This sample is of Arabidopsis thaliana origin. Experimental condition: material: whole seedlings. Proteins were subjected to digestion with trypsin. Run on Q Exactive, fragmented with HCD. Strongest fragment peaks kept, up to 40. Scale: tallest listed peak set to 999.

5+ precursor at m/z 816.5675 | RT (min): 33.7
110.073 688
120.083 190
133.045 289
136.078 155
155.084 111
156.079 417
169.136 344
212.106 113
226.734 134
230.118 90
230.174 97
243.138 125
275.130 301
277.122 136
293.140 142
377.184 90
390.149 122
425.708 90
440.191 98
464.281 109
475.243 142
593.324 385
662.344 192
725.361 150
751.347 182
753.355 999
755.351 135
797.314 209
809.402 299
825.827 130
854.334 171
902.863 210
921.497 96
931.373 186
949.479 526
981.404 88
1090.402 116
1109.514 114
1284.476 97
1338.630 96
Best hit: [TMT6plex]-SFEC[Carbamidomethyl]PVC[Carbamidomethyl]TQYFELEVVGPGGPPDGHGDEDDEHHH [probable, 90%]
Elemental formula: C173[13C]4H249N46[15N]O61S2
Calculated mass: 4077.7373 Da
Matched intensity: 79%
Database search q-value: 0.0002
Peak assignments:
- imm. H, 110.073
- imm. F, 120.083
- imm. C(cam), 133.045
- imm. Y, 136.078
- GP internal, 155.084
- y1, 156.079
- GPG internal, 212.106
- TQ internal, 230.118
- tag ion, 230.174
- EL internal, 243.138
- y2-H2O, 275.130
- FE internal, 277.122
- y2, 293.140
- C[Carbamidomethyl]TQ internal, 390.149
- YFE internal, 440.191
- b2, 464.281
- b3, 593.324
- a4, 725.361
- b4, 753.355
- y14^2+, 797.314
- y15^2+, 825.827
- y16^2+, 854.334
- y17^2+, 902.863
- y18^2+, 931.373
- b6, 949.479
- y9, 1090.402
- b7, 1109.514
- y11, 1284.476
- b9, 1338.630